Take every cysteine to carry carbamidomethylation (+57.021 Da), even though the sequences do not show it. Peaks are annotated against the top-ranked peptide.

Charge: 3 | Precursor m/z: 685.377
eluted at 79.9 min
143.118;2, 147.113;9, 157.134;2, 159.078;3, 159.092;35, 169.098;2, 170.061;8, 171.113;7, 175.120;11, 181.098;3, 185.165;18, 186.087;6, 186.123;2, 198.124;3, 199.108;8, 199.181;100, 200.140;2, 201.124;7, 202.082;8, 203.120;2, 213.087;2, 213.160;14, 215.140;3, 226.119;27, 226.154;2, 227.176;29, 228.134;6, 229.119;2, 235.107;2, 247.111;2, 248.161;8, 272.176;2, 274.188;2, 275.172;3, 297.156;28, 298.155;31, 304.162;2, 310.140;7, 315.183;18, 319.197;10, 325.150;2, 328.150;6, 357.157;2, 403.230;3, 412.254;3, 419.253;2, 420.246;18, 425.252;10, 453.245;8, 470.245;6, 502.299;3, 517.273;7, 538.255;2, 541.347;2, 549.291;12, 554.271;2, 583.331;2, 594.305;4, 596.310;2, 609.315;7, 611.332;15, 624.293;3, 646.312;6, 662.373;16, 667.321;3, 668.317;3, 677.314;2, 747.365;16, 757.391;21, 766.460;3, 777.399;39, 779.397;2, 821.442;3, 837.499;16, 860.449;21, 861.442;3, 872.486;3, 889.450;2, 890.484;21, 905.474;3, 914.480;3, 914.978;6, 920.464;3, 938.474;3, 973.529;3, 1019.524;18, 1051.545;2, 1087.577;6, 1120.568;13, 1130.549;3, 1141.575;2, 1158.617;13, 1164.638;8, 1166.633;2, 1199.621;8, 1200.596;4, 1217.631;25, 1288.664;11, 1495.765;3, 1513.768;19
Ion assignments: y1 +K 147.11 | y2 +T 248.16 | y3 +A 319.20 | y4 +T 420.25 | y5 +E 549.29 | y6 +L 662.37 | y7 +D 777.40 | y8 +I 890.48 | y9 +E 1019.52 | y10 +T 1120.57 | y11 +P 1217.63 | y11(2+) 609.32 | y12 +A 1288.66 | y14 +PQ 1513.77 | y14(2+) 757.39 | y15(2+) +K 821.44 | y16(2+) +W 914.48 | b2 +LI 227.18 | b4 +WK 541.35 | b6 +PQ 766.46 | b7 +A 837.50 | b7(2+) 419.25 | b10 +PTE 1164.64 | y11-H2O 1199.62 | y11-NH3 1200.60 | y14-H2O 1495.77 | y16-H2O(2+) 905.47 | a2 199.18 | int. AP 169.10 | int. PT-CO 171.11 | int. PT-H2O 181.10 | int. PQ-CO 198.12 | int. PT 199.11 | int. ID-CO 201.12 | int. PQ 226.12 | int. KP 226.15 | int. ID 229.12 | int. PQA 297.16 | int. PTE-H2O 310.14 | int. WK 315.18 | int. PTE 328.15 | int. KPQA 425.25 | immonium W 159.09 | y16(2+) isotope 914.98
Suggested sequence: LIWKPQAPTEIDLETATK - 99%
Formula: C94H152N22O29
Theoretical neutral mass: 2053.1096 Da
Explained intensity: 67%
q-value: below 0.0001
Protein: Probable transcriptional regulatory protein Pden_1905 (Pden_1905, A1B3A6)
Protein positions: 198-215
Species: Paracoccus denitrificans
Observed mass: 2053.109 Da
Residues whose order the peaks leave open: P5-Q6

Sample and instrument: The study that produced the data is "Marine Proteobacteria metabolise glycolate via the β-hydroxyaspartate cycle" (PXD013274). Biological source: Paracoccus denitrificans PD1222. The sample: strain: PD1222; material: cells; time: mid-exponential phase; extract: SDS lysate, tryptic peptides (SP3). The digestion used trypsin. What were the spectra measured on? Q Exactive.